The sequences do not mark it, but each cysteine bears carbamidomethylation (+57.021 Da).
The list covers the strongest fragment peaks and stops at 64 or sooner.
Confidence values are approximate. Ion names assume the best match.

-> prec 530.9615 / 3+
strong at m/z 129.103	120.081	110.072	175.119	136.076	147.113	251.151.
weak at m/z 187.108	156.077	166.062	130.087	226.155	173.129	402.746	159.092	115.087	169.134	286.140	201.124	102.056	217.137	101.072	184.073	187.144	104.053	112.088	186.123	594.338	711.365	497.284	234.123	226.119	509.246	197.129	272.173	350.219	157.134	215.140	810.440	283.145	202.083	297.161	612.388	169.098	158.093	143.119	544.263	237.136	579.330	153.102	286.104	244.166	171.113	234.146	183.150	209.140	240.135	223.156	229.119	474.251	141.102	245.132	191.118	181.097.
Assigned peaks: 101.072 = imm(Q); 112.088 = imm(R-NH3); 120.081 = imm(F); 136.076 = imm(Y); 158.093 = y1-NH3+; 175.119 = y1+; 226.155 = b2+; 286.140 = int TPS; 612.388 = y5+
Best candidate: KPSYFATPSPQLVR
Confidence: possible, 60%
Could also be: other (possible, 40%)
Observed mass: 1589.863 Da

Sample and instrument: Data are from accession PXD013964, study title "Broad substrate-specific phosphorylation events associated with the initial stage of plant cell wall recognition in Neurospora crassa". Material from Neurospora crassa was analysed. Digestion: trypsin. The data come from Q Exactive.